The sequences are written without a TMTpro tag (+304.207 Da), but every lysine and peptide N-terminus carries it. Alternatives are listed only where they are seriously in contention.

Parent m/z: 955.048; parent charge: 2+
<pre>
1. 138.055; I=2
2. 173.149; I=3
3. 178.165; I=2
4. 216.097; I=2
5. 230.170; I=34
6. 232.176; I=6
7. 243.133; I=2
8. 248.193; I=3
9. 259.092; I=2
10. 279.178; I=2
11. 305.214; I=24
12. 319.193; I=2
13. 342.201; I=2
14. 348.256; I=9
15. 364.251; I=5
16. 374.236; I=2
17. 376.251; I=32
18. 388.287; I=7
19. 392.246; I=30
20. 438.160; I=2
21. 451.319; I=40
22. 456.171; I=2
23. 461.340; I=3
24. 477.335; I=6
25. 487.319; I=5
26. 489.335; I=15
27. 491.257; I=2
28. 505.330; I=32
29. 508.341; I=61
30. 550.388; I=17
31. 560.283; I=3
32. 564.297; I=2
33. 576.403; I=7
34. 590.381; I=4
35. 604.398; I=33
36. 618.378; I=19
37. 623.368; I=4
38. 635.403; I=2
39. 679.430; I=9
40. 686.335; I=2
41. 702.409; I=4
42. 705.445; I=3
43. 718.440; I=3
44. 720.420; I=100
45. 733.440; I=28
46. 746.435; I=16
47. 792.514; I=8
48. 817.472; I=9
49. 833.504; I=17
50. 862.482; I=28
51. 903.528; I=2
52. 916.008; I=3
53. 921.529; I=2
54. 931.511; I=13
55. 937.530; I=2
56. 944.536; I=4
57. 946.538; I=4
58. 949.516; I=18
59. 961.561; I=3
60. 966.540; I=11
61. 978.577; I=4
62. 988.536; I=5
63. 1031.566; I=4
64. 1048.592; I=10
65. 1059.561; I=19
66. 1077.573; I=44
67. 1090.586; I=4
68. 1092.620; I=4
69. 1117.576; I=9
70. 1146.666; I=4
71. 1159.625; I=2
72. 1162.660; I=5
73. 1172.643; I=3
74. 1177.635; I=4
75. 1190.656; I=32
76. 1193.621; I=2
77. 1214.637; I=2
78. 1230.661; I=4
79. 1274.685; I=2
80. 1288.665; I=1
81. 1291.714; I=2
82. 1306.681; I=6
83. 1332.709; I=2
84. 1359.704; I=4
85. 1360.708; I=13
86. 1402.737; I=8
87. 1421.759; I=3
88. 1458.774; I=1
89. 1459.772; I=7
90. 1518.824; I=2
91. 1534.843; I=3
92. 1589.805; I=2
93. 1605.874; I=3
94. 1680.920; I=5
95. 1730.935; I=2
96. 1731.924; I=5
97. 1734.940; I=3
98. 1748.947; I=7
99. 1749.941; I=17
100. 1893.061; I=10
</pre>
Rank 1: ALEQANGELEVK
Match confidence: high
Not ruled out: n/a
PTMs: only the fixed ones | Bond coverage: 11 of 11 | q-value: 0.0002 | From protein: Keratin, type I cytoskeletal 19 (Krt19, P19001) | Observed mass: 1908.081 Da
Labelled peaks: 451.319 y1+, 550.388 y2+, 679.430 y3+, 792.514 y4+, 978.577 y6+, 1092.620 y7+, 1291.714 y9+, 376.251 b1+, 489.335 b2+, 618.378 b3+, 746.435 b4+, 817.472 b5+, 931.511 b6+, 988.536 b7+, 1117.576 b8+, 1230.661 b9+, 1359.704 b10+, 1458.774 b11+, 1274.685 y9-NH3+, 1402.737 y10-H2O+, 348.256 a1+, 461.340 a2+, 590.381 a3+, 718.440 a4+, 946.538 precursor-NH3++, 342.201 int LEV, 305.214 tag ion

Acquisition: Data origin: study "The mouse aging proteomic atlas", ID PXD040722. Material from Mus musculus was analysed. Tissue pulverised in liquid nitrogen; whole-tissue lysate in Laemmli buffer or low-soluble fraction after SDS/water washes; S-Trap trypsin digestion, TMT16plex labelling, high-pH RP fractionation; nano-LC C18 on Orbitrap Fusion Lumos, positive DDA. Conditions of this sample: strain: C57BL/6J; genotype: wild type; mixed in run: ages 6, 15, 24 and 30 months. For digestion, trypsin was used. MS/MS acquired on Orbitrap Fusion Lumos.